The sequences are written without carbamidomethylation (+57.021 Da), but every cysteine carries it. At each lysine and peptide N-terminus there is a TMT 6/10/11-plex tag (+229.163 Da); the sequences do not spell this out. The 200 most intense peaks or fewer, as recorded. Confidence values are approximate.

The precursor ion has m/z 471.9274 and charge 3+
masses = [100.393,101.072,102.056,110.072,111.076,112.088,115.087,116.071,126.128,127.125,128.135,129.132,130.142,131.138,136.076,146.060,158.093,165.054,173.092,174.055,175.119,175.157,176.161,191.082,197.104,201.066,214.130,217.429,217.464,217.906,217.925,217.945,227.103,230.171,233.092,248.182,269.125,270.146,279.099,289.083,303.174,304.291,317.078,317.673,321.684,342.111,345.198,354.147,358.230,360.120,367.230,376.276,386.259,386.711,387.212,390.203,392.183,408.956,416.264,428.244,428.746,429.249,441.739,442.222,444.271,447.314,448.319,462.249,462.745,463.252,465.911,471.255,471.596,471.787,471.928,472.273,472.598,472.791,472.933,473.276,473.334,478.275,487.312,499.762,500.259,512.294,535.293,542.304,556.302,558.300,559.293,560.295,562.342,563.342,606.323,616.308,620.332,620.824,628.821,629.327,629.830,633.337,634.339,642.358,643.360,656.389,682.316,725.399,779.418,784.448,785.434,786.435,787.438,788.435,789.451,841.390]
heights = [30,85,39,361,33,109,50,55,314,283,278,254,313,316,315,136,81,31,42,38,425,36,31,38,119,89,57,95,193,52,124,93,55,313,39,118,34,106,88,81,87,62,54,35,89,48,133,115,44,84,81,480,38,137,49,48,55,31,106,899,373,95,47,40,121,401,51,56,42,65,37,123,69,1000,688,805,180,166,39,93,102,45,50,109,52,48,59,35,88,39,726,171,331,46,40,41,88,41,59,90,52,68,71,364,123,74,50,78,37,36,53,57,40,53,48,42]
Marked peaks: y1 175.119, y2 303.174, y3 416.264, y5 642.358, y5 2+ 321.684, y7 2+ 428.244, y9 2+ 535.293, b1 345.198, b2 444.271, b3 559.293, b4 616.308, b5 2+ 386.711, b7 2+ 499.762, b8 2+ 556.302, b9 2+ 620.332, y1-NH3 158.093, p 3+ 471.928, Q immonium 101.072, E immonium 102.056, R-NH3 immonium 112.088, tag ion 230.171, tag reporter 126.128, tag reporter 127.125, tag reporter 128.135, tag reporter 129.132, tag reporter 130.142, tag reporter 131.138, b5 2+ isotope 387.212, y7 2+ isotope 428.746, y7 2+ 2nd isotope 429.249, b7 2+ isotope 500.259, b3 isotope 560.295, y5 isotope 643.360
Peptide call: DVDGRPEIQR
Certainty: 99%
Modified residues: only the fixed ones | Molecular formula: C56[13C]4H101N18[15N]O20 | Monoisotopic mass: 1412.7575 Da | Cleavages seen: 8 of 9 | Protein match: CKLF-like MARVEL transmembrane domain containing 4 (Cmtm4, A0ABK0L8K2) | Measured neutral mass: 1412.760 Da

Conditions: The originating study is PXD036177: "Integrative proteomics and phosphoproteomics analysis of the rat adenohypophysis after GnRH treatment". Sample species: Rattus norvegicus. Experimental condition: material: adenohypophysis; multiplexed conditions: negative control and GnRH (gonadorelin) treated. The peptides result from digestion with trypsin. For these measurements the instrument was Q Exactive HF and fragmentation was done by HCD.